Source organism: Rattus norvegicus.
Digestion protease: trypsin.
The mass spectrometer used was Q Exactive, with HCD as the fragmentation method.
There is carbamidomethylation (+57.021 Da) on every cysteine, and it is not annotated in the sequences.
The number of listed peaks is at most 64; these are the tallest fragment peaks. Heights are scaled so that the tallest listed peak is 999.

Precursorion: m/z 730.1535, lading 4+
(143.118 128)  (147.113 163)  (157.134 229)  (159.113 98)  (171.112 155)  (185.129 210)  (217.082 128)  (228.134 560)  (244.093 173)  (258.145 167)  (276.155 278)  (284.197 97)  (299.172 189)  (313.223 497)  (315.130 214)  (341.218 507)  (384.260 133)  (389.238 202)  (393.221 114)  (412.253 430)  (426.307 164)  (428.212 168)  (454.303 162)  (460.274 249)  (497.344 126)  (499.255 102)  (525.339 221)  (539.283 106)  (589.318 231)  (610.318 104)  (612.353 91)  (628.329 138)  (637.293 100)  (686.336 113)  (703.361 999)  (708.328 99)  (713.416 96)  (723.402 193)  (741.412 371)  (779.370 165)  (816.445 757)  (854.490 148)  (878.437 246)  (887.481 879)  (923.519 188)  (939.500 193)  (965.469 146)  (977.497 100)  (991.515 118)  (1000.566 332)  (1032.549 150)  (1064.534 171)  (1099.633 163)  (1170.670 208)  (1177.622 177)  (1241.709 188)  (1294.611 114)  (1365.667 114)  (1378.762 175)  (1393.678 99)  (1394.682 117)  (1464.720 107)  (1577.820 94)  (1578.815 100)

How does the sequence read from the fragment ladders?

The 4+ precursor at m/z 730.1535 corresponds to a neutral mass of 2916.585 Da.

The y series goes from the C-terminus, and its starting value is water plus a proton (19.018):
y1 147.113: +128.095 = K
y2 276.155: +129.042 = E
y3 389.238: +113.083 = L/I
y4 460.274: +71.036 = A
y5 589.318: +129.044 = E
y6 703.361: +114.043 = N
y7 816.445: +113.084 = L/I
y8 887.481: +71.036 = A
y9 1000.566: +113.085 = L/I
y10 1099.633: +99.067 = V
y11 1170.670: +71.037 = A
y12 1241.709: +71.039 = A
y13 1378.762: +137.053 = H
Last y ion to whole peptide (MH+): 1538.83 = a gap, not read here

Series: b; read from: N-terminus; start: a proton (1.007):
b2 171.112: +170.105 = perhaps A + V, or G + L/I (order unknown)
b3 228.134: +57.022 = G
b4 341.218: +113.084 = L/I
b5 454.303: +113.085 = L/I
b6 525.339: +71.036 = A
b8 741.412: +216.073 = perhaps D + T, or E + S (order unknown)
b9 854.490: +113.078 = L/I

Joining the ladders at b 854.490 and y 1378.762: 685.35 = a gap, not read here

Combined: [170.105]GLLA[216.073]L[685.35]HAAVLALNEALEK. These steps give only the mass of each gap. L = Leu or Ile.

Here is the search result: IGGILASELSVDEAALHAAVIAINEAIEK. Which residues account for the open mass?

IG accounts for the 170.105 gap (calc. 170.106).
SE accounts for the 216.073 gap (calc. 216.075).
SVDEAAL accounts for the 685.35 gap (calc. 685.328).
Its calculated mass is 2916.581 Da, and the precursor gives 2916.585.

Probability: 0.99
Peak identities: 143.118 (a2), 147.113 (y1), 157.134 (int(LA-CO)), 171.112 (b2), 185.129 (int(LA)), 217.082 (int(SE)), 228.134 (b3), 244.093 (int(NE)), 258.145 (y2-H2O), 276.155 (y2), 284.197 (int(GIL)), 299.172 (int(AIN)), 313.223 (a4), 315.130 (int(NEA)), 341.218 (b4), 389.238 (y3), 393.221 (int(AALH)), 412.253 (int(IAIN)), 426.307 (a5), 428.212 (int(AINE)), 454.303 (b5), 460.274 (y4), 497.344 (a6), 525.339 (b6), 589.318 (y5), 612.353 (y12-H2O++), 686.336 (y6-NH3), 703.361 (y6), 713.416 (a8), 723.402 (b8-H2O), 741.412 (b8), 816.445 (y7), 854.490 (b9), 887.481 (y8), 923.519 (b10-H2O), 939.500 (y18++), 1000.566 (y9), 1032.549 (y20++), 1099.633 (y10), 1170.670 (y11), 1241.709 (y12), 1378.762 (y13)